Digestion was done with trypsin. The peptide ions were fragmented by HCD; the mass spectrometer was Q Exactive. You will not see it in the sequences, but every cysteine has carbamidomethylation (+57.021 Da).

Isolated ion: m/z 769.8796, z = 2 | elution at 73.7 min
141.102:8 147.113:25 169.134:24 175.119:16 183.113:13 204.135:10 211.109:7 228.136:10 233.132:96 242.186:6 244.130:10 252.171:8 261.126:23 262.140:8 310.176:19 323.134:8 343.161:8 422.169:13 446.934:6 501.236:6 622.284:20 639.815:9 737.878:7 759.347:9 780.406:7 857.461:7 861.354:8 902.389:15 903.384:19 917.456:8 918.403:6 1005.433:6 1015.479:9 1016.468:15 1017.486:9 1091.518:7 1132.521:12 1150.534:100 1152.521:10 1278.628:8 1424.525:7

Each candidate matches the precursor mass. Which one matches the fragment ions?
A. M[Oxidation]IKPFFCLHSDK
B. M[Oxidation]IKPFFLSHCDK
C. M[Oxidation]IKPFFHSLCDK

Answer: C

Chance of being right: 0.99
Fragment assignments: 147.113 = y1 | 262.140 = y2 | 422.169 = y3 | 622.284 = y5 | 759.347 = y6 | 1150.534 = y9 | 1278.628 = y10 | 639.815 = y10(2+) | 261.126 = b2 | 780.406 = b6 | 917.456 = b7 | 244.130 = y2-H2O | 1132.521 = y9-H2O | 233.132 = a2 | 737.878 = prec-CH4SO(2+) | 242.186 = int IK